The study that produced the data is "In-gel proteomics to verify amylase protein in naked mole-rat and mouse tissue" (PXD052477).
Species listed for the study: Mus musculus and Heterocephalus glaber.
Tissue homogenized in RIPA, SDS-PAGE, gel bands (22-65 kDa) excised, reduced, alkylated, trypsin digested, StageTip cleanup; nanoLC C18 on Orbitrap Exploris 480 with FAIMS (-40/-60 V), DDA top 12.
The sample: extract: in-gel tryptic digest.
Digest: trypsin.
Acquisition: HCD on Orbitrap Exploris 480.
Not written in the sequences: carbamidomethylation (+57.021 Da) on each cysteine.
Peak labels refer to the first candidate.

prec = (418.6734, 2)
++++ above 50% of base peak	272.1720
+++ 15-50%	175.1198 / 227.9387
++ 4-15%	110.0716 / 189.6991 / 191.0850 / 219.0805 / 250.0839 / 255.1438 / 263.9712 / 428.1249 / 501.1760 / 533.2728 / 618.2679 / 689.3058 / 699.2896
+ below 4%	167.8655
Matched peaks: {"175.1198": "y1 +R", "272.1720": "y2 +P", "618.2679": "y5 +ACD", "689.3058": "y6 +A", "219.0805": "b2 +M(ox)A", "255.1438": "y2-NH3", "501.1760": "b5-CH4SO", "191.0850": "a2"}
Candidate peptides:
1. M(ox)AACDPR | 99%
Mods: oxidation on M1
Calculated mass: 835.3317 Da
Mass error: +0.7 ppm
Explained intensity: 66%
Bonds covered: 4 of 6
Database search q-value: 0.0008
Neutral mass: 835.332 Da
Peptide ends: one end was not made by the enzyme